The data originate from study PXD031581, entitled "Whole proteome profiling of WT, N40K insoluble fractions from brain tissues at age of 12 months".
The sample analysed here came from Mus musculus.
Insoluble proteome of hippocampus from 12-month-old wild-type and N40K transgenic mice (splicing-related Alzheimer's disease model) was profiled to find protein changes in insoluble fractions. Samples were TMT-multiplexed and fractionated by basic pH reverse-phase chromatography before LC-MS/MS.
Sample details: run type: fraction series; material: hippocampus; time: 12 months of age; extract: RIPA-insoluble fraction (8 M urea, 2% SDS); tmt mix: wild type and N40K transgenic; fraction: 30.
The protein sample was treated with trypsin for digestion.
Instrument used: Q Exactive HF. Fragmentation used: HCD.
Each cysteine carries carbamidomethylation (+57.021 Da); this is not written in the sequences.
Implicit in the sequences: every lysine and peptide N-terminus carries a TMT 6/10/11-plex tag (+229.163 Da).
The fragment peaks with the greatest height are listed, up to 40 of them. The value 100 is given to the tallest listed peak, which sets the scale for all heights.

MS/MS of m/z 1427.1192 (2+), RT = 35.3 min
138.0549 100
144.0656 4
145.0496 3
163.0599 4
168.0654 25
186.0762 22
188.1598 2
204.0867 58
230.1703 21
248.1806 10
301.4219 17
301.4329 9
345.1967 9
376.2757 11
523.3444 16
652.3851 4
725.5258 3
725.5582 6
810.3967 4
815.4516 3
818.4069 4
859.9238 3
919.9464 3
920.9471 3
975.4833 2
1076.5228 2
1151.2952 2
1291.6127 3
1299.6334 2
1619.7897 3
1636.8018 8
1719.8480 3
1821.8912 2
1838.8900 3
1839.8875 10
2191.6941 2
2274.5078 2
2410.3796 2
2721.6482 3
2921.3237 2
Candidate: DN(HexNAc2Hex5)TTCYEFK as its M+1 isotope - good, 90%
PTMs: an N-glycan of composition HexNAc2Hex5 on N2
Formula: C112[13C]8H188N16[15N]2O58S
Monoisotopic mass: 2851.2245 Da
Matched intensity: 76%
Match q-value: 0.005
Protein match: Prolow-density lipoprotein receptor-related protein 1 (Lrp1, Q91ZX7)
Residues: 1575-1583
Precursor neutral mass: 2852.224 Da (M+1 peak)
What each peak is: 138.05: ox HexNAc fragment; 144.07: ox HexNAc fragment; 168.07: ox HexNAc-2H2O; 186.08: ox HexNAc-H2O; 204.09: ox HexNAc; 230.17: tag ion; 345.20: b1; 376.28: y1; 523.34: y2; 652.39: y3; 815.45: y4; 818.41: Y0^2; 919.95: Y1^2; 975.48: y5; 1076.52: y6; 1291.61: y8; 1838.89: Y1; 1839.89: Y1 M+1